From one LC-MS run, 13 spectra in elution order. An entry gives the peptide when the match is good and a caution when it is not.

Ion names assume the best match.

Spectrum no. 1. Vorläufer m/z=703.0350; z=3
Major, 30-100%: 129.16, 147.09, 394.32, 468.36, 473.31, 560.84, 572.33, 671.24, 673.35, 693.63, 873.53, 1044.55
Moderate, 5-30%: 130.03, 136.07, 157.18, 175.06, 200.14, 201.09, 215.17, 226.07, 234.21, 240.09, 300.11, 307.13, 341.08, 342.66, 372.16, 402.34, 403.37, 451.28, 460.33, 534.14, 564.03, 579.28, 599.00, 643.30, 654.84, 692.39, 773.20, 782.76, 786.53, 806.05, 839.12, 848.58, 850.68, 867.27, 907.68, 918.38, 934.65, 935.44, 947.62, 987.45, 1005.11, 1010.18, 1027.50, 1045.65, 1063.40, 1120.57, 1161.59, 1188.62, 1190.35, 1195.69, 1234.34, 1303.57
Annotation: 157.18 = a(2), 175.06 = y(1), 226.07 = b(4)²⁺, 402.34 = y(3), 451.28 = b(4), 468.36 = b(8)²⁺, 473.31 = y(4), 560.84 = b(10)²⁺, 572.33 = y(5), 579.28 = b(5), 673.35 = y(6), 692.39 = b(6), 786.53 = y(7), 873.53 = y(8), 918.38 = b(8)-NH3, 935.44 = b(8), 987.45 = y(9), 1044.55 = y(10), 1045.65 = y(10) iso1, 1063.40 = b(9), 1120.57 = b(10), 1303.57 = b(12)-H2O
Putative IDs: {"AIEHQLNEQGNSLTVANLR": 0.99}

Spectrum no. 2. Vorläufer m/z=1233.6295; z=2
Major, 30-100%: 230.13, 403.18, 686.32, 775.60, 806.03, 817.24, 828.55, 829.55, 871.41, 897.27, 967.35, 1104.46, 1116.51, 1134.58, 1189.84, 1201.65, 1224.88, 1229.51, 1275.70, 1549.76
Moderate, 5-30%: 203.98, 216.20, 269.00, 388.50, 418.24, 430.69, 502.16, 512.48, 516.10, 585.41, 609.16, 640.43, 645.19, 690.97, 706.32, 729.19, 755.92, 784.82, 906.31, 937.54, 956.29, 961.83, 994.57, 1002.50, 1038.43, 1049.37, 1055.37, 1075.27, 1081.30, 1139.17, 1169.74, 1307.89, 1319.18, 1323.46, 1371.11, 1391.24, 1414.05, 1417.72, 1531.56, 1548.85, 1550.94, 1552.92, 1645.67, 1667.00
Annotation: 403.18 = y(4), 516.10 = y(5), 640.43 = b(6)-H2O, 645.19 = y(6), 729.19 = b(7), 828.55 = b(8), 1049.37 = y(9), 1104.46 = b(10), 1224.88 = prec-H2O²⁺, 1275.70 = y(11), 1417.72 = b(13)
Putative IDs: {"TSRPDTAVIYSPEEKFEIGQAK": 0.90}

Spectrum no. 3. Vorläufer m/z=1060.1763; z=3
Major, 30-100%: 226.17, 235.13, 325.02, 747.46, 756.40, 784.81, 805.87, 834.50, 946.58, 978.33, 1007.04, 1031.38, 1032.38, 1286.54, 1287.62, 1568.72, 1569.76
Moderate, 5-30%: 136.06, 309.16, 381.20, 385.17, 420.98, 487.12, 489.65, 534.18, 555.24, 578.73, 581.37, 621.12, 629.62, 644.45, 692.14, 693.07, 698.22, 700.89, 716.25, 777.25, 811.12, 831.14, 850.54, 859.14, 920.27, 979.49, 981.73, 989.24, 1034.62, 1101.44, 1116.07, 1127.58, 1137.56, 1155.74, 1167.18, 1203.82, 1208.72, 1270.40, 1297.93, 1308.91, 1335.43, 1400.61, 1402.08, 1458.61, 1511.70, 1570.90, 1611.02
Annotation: 136.06 = Y immonium, 235.13 = a(2), 385.17 = y(3), 420.98 = y(7)²⁺, 489.65 = b(9)²⁺, 555.24 = y(5), 700.89 = y(12)²⁺, 747.46 = b(14)-H2O²⁺, 756.40 = b(14)²⁺, 777.25 = y(21)³⁺, 784.81 = y(14)²⁺, 805.87 = b(15)²⁺, 834.50 = y(15)²⁺, 850.54 = b(8), 978.33 = b(9), 979.49 = b(9) iso1, 1101.44 = y(20)²⁺, 1286.54 = b(12), 1287.62 = b(12) iso1, 1400.61 = y(12), 1402.08 = y(25)²⁺, 1458.61 = y(27)²⁺, 1511.70 = b(14), 1568.72 = y(14), 1569.76 = y(14) iso1
Putative IDs: {"YVGGSDRDQPPNPQVPASQCNQWVGITHK": 0.90}

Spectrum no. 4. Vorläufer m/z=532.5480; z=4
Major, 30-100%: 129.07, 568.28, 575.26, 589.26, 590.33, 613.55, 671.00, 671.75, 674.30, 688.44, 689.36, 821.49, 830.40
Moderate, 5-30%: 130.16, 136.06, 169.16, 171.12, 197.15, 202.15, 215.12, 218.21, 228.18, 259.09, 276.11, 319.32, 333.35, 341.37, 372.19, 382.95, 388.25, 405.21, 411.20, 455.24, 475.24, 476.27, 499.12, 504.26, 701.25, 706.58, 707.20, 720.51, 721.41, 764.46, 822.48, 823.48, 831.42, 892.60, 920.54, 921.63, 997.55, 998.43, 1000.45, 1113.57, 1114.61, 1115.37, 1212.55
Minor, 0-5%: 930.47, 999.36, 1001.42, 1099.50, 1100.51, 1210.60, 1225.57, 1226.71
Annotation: 129.07 = y(1)-H2O, 171.12 = b(3)²⁺, 218.21 = y(2), 228.18 = b(2), 333.35 = b(10)³⁺, 341.37 = b(3), 388.25 = y(4), 475.24 = y(5), 589.26 = y(6), 590.33 = y(6) iso1, 613.55 = b(12)²⁺, 671.00 = b(13)²⁺, 688.44 = y(7), 720.51 = b(14)²⁺, 997.55 = b(10), 998.43 = b(10) iso1, 1113.57 = y(11)-NH3, 1114.61 = y(11)-NH3 iso1, 1225.57 = b(12)
Putative IDs: {"KVIGELGGKDLDDVVNSGLAK": 0.99}

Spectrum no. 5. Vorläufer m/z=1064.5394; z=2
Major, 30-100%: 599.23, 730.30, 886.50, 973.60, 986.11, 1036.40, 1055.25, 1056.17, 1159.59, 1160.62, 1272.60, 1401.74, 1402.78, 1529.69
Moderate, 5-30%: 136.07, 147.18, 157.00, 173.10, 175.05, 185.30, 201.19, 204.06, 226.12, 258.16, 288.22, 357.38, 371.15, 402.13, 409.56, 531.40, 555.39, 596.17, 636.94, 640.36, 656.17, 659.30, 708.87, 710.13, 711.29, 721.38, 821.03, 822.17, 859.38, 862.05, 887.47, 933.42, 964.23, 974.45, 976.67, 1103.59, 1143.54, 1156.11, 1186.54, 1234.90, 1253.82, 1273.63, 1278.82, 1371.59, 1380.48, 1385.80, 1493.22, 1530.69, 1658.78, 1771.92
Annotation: 157.00 = y(1)-H2O, 173.10 = a(2), 175.05 = y(1), 201.19 = b(2), 258.16 = b(3), 288.22 = y(2), 357.38 = b(4), 402.13 = y(3), 531.40 = y(4), 599.23 = b(6), 636.94 = y(10)²⁺, 659.30 = y(5), 730.30 = y(6), 859.38 = y(7), 886.50 = y(14)²⁺, 973.60 = y(8), 974.45 = y(8) iso1, 1055.25 = prec-H2O²⁺, 1159.59 = y(9), 1160.62 = y(9) iso1, 1272.60 = y(10), 1273.63 = y(10) iso1, 1401.74 = y(11), 1402.78 = y(11) iso1, 1529.69 = y(12), 1530.69 = y(12) iso1, 1771.92 = y(14)
Putative IDs: {"SIGVNQQEIWNEAKENIR": 0.99}

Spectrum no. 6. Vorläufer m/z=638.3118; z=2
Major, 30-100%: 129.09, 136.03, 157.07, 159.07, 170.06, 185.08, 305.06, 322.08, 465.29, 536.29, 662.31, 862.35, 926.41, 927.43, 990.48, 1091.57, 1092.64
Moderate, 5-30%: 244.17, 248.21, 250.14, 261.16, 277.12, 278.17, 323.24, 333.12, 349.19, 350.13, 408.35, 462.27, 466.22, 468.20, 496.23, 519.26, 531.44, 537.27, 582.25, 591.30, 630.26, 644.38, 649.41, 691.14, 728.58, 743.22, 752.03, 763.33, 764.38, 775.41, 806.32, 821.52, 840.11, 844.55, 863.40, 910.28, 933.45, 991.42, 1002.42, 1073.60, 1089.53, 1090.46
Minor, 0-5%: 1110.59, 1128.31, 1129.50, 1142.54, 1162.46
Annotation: 129.09 = y(1)-H2O, 136.03 = Y immonium, 244.17 = y(2)-NH3, 261.16 = y(2), 322.08 = a(2), 333.12 = b(2)-NH3, 350.13 = b(2), 408.35 = y(3), 465.29 = y(4), 466.22 = y(4) iso1, 496.23 = b(3)-NH3, 519.26 = y(5)-NH3, 536.29 = y(5), 537.27 = y(5) iso1, 649.41 = y(6), 763.33 = y(7), 764.38 = y(7) iso1, 926.41 = y(8), 927.43 = y(8) iso1, 1089.53 = y(9), 1090.46 = y(9) iso1, 1129.50 = b(9)
Putative IDs: {"WYYNIAGFNK": 0.99}

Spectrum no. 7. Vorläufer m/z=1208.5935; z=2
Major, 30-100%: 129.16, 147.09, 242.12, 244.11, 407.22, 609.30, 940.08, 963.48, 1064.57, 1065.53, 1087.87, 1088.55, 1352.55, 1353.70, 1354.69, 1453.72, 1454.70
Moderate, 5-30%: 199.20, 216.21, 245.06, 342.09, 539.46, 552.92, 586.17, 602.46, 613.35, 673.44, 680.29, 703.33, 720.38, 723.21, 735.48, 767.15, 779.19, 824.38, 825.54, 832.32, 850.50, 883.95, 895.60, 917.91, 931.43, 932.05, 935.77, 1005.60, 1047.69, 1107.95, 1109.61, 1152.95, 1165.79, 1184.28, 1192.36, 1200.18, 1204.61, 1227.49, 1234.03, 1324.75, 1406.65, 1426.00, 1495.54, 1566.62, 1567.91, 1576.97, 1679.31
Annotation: 129.16 = y(1)-H2O, 147.09 = y(1), 242.12 = b(2), 244.11 = y(2), 407.22 = y(3), 602.46 = b(5)-H2O, 609.30 = y(5), 680.29 = y(6), 703.33 = b(12)²⁺, 735.48 = b(6), 832.32 = b(7)-H2O or y(15)-H2O²⁺, 850.50 = b(7), 940.08 = b(17)²⁺, 963.48 = b(8), 1005.60 = b(18)²⁺, 1064.57 = b(9), 1087.87 = y(19)²⁺, 1352.55 = y(12), 1353.70 = y(12) iso1, 1453.72 = y(13), 1566.62 = y(14)
Putative IDs: {"LKSKYDDITPEDIMSAAMYPK": 0.99}

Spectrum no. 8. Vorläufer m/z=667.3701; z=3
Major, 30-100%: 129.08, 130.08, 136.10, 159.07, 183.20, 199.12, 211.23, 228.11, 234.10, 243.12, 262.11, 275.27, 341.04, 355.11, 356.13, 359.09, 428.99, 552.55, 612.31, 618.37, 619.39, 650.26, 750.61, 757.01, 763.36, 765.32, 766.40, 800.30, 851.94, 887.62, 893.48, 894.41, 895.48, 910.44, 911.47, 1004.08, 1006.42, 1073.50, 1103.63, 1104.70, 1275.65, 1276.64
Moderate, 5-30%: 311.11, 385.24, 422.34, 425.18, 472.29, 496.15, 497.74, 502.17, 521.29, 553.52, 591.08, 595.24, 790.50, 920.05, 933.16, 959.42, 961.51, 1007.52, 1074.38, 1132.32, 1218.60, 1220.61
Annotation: 129.08 = y(1)-H2O, 228.11 = b(2), 275.27 = y(2), 422.34 = y(3), 497.74 = b(10)²⁺, 521.29 = y(4), 552.55 = y(10)²⁺, 595.24 = b(6)-NH3, 612.31 = b(6), 618.37 = y(5), 619.39 = y(5) iso1, 765.32 = y(6) or b(8)-NH3, 851.94 = y(16)²⁺, 893.48 = y(8), 1103.63 = y(10), 1218.60 = y(11), 1275.65 = y(12)
Putative IDs: {"VQAANQLGDPLGAFPVFKK": 0.99}

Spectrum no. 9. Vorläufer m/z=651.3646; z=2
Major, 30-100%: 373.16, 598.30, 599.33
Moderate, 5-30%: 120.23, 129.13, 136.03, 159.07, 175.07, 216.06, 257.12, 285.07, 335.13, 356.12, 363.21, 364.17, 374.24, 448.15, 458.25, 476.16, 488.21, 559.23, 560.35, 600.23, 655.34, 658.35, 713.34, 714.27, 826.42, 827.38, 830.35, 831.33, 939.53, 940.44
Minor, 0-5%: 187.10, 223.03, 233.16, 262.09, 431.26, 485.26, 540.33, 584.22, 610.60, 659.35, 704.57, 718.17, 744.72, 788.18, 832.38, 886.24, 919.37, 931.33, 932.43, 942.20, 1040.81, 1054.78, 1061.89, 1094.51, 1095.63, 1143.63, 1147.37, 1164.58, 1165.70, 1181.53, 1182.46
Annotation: 129.13 = y(1)-H2O, 159.07 = b(2), 233.16 = y(2)-NH3, 363.21 = y(3), 364.17 = y(3) iso1, 458.25 = y(4)-H2O, 476.16 = y(4), 598.30 = b(6), 599.33 = b(6) iso1, 655.34 = b(7), 826.42 = b(9), 827.38 = b(9) iso1, 939.53 = b(10), 1143.63 = y(11)
Putative IDs: {"SANILVGNGLICK": 0.25}

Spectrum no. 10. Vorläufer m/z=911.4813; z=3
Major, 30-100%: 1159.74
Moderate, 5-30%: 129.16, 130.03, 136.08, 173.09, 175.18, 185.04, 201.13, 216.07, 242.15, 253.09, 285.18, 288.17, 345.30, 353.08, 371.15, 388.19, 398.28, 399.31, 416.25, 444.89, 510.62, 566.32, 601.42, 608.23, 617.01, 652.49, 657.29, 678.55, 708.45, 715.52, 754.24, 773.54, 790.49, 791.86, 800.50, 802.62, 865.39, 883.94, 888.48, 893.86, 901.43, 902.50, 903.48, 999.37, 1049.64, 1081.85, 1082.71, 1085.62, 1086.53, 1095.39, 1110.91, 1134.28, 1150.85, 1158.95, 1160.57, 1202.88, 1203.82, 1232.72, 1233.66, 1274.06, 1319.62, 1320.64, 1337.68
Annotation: 129.16 = b(2), 216.07 = b(3), 285.18 = y(2)-H2O, 388.19 = a(5), 416.25 = y(3) or b(5), 617.01 = y(11)²⁺, 773.54 = y(14)-H2O²⁺ or y(23)³⁺, 790.49 = b(18)-H2O²⁺, 800.50 = y(7), 901.43 = y(8), 902.50 = y(8) iso1, 1110.91 = y(22)²⁺, 1158.95 = b(25)²⁺ or y(23)²⁺, 1202.88 = y(24)²⁺, 1232.72 = y(11), 1319.62 = y(12)
Putative IDs: {"GASLSPGPGASVTSMLSPSFTPTSVIRK": 0.90}

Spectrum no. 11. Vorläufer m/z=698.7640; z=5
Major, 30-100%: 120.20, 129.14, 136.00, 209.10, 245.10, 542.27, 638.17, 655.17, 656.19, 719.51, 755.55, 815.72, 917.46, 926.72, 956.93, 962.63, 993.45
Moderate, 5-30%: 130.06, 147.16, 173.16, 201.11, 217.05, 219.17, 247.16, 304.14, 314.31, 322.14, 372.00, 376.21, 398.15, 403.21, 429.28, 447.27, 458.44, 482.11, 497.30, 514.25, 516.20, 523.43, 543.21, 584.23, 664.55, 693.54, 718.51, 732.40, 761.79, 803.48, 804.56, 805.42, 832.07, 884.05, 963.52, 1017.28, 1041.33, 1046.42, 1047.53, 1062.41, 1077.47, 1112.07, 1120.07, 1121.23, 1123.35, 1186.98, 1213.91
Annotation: 120.20 = F immonium, 129.14 = y(1)-H2O, 136.00 = Y immonium, 147.16 = y(1), 209.10 = b(2), 376.21 = y(3), 429.28 = b(4) or y(4)-H2O, 447.27 = y(4), 497.30 = y(9)²⁺, 514.25 = a(5), 542.27 = b(5), 638.17 = y(17)³⁺, 718.51 = y(20)³⁺, 815.72 = y(22)³⁺, 917.46 = b(8), 956.93 = y(17)²⁺, 993.45 = y(9), 1046.42 = b(9), 1077.47 = y(20)²⁺
Putative IDs: {"AHYGLLFDEYQGLAHLEALELLSKESDAKTK": 0.90}

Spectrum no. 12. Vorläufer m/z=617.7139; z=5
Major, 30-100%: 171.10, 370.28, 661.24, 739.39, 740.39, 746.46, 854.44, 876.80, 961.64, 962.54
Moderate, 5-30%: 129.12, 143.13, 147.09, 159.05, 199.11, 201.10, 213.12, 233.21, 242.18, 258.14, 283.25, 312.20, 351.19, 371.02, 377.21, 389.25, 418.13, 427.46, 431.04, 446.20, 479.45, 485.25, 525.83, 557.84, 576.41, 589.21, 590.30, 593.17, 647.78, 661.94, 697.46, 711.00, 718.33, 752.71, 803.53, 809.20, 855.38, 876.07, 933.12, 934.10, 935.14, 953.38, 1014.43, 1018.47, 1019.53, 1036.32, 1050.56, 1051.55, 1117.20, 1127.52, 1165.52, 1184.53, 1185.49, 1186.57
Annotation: 129.12 = y(1)-H2O, 143.13 = a(2), 147.09 = y(1), 159.05 = W immonium, 171.10 = b(2), 351.19 = y(3), 370.28 = y(6)²⁺, 525.83 = y(9)²⁺, 647.78 = y(11)²⁺, 739.39 = y(6), 740.39 = y(6) iso1, 854.44 = y(7), 855.38 = y(7) iso1, 953.38 = y(8), 1018.47 = b(17)²⁺, 1050.56 = y(9), 1051.55 = y(9) iso1, 1165.52 = y(10)
Putative IDs: {"IGLAEEIRHMFHVAWEDPVDPYKGFK": 0.99}

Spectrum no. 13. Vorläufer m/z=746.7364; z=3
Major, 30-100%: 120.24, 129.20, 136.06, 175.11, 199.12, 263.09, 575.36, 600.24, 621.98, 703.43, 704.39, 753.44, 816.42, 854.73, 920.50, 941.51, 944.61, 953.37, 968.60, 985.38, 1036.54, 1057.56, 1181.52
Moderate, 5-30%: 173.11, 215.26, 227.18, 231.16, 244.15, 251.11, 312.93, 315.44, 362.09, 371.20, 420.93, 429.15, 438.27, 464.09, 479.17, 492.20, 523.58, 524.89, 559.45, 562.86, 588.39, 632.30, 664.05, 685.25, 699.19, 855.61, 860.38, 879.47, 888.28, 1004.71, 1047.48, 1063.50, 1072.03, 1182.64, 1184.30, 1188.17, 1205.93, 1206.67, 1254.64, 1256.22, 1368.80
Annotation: 129.20 = a(2), 175.11 = y(1), 632.30 = y(5), 685.25 = y(12)²⁺ or y(6)-H2O, 703.43 = y(6), 704.39 = y(6) iso1, 816.42 = y(7), 854.73 = y(15)²⁺, 944.61 = y(8), 985.38 = b(9), 1057.56 = y(9), 1181.52 = b(11), 1182.64 = b(11) iso1, 1368.80 = y(12)
Putative IDs: {"GVFPEPDKDPVIQIANMVLR": 0.90}

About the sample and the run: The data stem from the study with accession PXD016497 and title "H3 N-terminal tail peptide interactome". In terms of species, the sample is from Xenopus laevis. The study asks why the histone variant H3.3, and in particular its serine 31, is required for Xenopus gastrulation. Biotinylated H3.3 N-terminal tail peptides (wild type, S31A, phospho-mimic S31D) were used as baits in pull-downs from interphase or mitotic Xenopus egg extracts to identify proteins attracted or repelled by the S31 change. Sample conditions: material: egg extract; extract: biotinylated H3.3 N-terminal tail peptide pull-down, streptavidin beads. The digestion used trypsin. Fragment spectra were generated by HCD and measured on Orbitrap Fusion. Low-resolution MS/MS; allow 0.5 m/z on fragment masses.